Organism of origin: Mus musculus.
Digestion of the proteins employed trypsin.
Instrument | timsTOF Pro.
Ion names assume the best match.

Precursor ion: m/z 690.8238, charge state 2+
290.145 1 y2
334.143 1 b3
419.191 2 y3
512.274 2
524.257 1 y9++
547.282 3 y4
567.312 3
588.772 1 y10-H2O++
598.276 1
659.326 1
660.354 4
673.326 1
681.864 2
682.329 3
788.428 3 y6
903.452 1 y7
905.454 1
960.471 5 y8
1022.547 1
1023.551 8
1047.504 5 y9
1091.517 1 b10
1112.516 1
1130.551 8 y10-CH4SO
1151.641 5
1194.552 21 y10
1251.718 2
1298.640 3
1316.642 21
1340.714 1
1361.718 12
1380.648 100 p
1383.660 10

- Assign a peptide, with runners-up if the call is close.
    SVM(ox)SGDQLKEDR [almost certain]

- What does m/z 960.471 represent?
  The peak at m/z 960.471 comes from y8, that is, the last 8 residues (GDQLKEDR), charge 1+.

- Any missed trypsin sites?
  Cleavage did not occur after K9; the total is 1.

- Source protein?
  GTPase-activating protein and VPS9 domain-containing protein 1 (Gapvd1, Q6PAR5), residues 423 to 434.